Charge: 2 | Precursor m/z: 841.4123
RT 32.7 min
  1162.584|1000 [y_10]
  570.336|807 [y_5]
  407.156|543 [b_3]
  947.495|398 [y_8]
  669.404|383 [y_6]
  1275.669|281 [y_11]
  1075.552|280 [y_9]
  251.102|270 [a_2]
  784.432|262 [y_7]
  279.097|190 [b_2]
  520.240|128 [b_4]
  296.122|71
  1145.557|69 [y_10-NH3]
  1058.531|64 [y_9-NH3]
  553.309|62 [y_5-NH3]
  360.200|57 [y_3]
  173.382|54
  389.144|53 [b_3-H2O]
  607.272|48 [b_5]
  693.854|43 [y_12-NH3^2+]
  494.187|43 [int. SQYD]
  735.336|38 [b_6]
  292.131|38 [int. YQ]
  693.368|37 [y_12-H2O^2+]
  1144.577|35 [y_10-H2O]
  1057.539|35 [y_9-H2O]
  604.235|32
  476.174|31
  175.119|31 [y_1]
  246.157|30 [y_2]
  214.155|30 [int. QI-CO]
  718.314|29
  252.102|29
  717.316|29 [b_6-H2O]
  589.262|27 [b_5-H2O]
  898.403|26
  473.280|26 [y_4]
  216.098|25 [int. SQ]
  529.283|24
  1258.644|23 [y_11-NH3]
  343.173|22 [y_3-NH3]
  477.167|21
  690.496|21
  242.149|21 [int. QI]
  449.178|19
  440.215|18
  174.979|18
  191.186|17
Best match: DYQISQYDVPINAR
ID confidence: 0.99
Next best: nothing close
Elemental formula: C74H112N20O25 | Theoretical neutral mass: 1680.8107 Da | Precursor error: -0.4 ppm | From protein: Aspartyl/glutamyl-tRNA(Asn/Gln) amidotransferase subunit B (gatB, A0A0D8FYL8) | Protein positions: 98-111 | Protein's organism: Ferrimicrobium acidiphilum | Observed mass: 1680.810 Da | Order taken from the database: D1-Y2

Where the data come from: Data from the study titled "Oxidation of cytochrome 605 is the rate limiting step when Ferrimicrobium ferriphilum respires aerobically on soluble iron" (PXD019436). Sample species: Ferrimicrobium acidiphilum DSM 19497. The sample: strain: DSM 19497; material: cells. The proteins had been digested by trypsin. The measurements used Orbitrap Fusion as the mass spectrometer and HCD for fragmentation.